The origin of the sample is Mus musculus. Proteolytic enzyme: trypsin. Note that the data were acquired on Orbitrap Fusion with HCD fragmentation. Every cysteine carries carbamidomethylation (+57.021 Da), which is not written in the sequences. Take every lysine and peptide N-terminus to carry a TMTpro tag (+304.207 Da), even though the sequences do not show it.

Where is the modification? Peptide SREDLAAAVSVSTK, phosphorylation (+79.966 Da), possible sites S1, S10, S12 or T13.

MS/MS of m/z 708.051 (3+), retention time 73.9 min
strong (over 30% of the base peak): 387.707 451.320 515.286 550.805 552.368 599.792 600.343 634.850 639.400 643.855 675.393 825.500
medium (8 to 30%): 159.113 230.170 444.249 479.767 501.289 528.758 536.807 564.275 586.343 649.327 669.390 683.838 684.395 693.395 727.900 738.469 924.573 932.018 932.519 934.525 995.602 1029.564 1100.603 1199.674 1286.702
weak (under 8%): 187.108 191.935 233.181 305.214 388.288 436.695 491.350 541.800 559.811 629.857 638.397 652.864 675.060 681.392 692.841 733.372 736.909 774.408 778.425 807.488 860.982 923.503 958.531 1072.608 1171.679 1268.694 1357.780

Site assignment: S1 (S(+79.97)REDLAAAVSVSTK). S1 fits b7++ at 564.275, b8++ at 599.792 and y5 at 825.500; the alternative, S10, fails to. Checked against b8++ at 599.792, y3 at 639.400 and y5 at 825.500: S1 fits, no fit for S12. Take y2 at 552.368, y3 at 639.400 and y5 at 825.500: this evidence fits S1 and not T13.

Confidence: 0.99
Fragment ions: 159.113 is internal VS-CO, 187.108 is internal VS, 305.214 is intact tag, 387.707 is b4-H3PO4++, 436.695 is b4++, 444.249 is b5-H3PO4++, 451.320 is y1, 479.767 is b6-H3PO4++, 515.286 is b7-H3PO4++, 528.758 is b6++, 550.805 is b8-H3PO4++, 552.368 is y2, 564.275 is b7++, 599.792 is b8++, 600.343 is b9-H3PO4++, 639.400 is y3, 643.855 is b10-H3PO4++, 649.327 is b9++, 675.393 is precursor-H3PO4+++, 683.838 is b10-H2O++, 692.841 is b10++, 693.395 is b11-H3PO4++, 733.372 is b11-H2O++, 736.909 is b12-H3PO4++, 738.469 is y4, 774.408 is b4-H3PO4, 807.488 is y5-H2O, 825.500 is y5, 924.573 is y6, 958.531 is b6-H3PO4, 995.602 is y7, 1029.564 is b7-H3PO4, 1100.603 is b8-H3PO4, 1199.674 is b9-H3PO4, 1286.702 is b10-H3PO4